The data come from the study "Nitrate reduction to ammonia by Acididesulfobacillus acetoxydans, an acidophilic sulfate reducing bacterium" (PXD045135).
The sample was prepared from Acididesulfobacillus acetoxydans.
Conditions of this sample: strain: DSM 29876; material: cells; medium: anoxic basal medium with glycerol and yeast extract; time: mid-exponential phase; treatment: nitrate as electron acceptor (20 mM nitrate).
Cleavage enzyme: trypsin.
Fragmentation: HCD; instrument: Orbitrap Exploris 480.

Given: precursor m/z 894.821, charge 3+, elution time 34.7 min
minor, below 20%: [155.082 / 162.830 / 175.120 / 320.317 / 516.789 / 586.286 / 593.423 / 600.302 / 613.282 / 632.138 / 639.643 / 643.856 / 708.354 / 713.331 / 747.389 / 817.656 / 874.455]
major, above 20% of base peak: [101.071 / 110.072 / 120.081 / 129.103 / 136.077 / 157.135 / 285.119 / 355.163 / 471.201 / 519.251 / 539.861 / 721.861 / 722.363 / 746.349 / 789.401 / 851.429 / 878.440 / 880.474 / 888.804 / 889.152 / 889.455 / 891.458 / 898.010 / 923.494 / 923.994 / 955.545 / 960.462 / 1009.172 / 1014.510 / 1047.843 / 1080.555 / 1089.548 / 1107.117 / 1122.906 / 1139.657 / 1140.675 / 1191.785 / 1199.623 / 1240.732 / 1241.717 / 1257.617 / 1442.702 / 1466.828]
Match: LSSLGLRIDALTPEQKAYLAAWHE
Reliability: good
Also possible: -
Chemical formula: C122H192N32O36
Cleavages seen: 7 of 23
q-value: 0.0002
Measured neutral mass: 2681.441 Da
Residues the ladder does not order: L1-D9, A10-T12, P13-E14, Q15-K16, A17-L19, H23-E24
Fragment annotation:
101.071	Imm-Q
110.072	Imm-H
136.077	Imm-Y
285.119	y2
355.163	int(PEQ)
471.201	y3
600.302	y10-17^2+
613.282	y5
708.354	y6-18
713.331	y12-17^2+
721.861	y12^2+
722.363	y12^2+ isotope
888.804	prec-18^3+
889.152	prec-17^3+
955.545	b9
960.462	y8
1240.732	b12
1442.702	y12
1466.828	b14